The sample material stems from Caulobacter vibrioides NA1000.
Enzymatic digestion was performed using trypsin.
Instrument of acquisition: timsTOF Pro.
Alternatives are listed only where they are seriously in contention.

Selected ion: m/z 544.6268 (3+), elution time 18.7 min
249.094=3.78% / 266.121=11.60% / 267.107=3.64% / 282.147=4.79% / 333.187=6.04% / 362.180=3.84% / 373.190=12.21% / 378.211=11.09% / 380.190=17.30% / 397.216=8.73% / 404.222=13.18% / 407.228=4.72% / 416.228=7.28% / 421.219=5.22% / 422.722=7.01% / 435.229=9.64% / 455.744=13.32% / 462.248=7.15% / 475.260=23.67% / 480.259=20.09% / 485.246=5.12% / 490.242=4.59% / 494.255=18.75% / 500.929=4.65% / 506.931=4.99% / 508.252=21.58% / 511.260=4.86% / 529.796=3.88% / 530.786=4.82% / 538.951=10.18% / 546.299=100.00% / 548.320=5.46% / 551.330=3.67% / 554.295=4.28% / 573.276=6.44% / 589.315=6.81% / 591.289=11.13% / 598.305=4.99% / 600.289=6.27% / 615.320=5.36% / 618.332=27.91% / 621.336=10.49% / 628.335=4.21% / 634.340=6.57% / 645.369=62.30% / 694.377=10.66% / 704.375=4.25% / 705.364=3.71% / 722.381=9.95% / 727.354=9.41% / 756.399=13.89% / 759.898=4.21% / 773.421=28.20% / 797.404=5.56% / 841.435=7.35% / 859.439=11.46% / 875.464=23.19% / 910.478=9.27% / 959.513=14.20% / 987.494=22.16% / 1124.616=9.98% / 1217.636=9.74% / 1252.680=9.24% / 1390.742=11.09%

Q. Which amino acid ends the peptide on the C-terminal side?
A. R (arginine).

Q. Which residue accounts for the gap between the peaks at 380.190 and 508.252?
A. The two peaks differ by 128.062; this matches glutamine (Q), residue mass 128.059.

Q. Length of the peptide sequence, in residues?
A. Its length is 15 residues.

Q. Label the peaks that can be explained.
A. y3 333.187, y4 404.222, y5 475.260, y6 546.299, y7 645.369, y8 773.421, y9 910.478, y9²⁺ 455.744, y11 1124.616, y12 1252.680, y14²⁺ 759.898, y14³⁺ 506.931, b3 380.190, b4 508.252, b5 621.336, b6 722.381, b7 859.439, b8 987.494, b8²⁺ 494.255, y7-NH3 628.335, y8-NH3 756.399, y8-H2O²⁺ 378.211, y11-NH3²⁺ 554.295, y12-NH3²⁺ 618.332, b3-H2O 362.180, b4-H2O 490.242, b6-H2O 704.375, b6-NH3 705.364, b7-H2O 841.435, b7-H2O²⁺ 421.219, b8-H2O²⁺ 485.246, a4 480.259, precursor-NH3³⁺ 538.951, internal-EH 267.107

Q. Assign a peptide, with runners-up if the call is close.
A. LEHQLTHQVAAASAR (confident)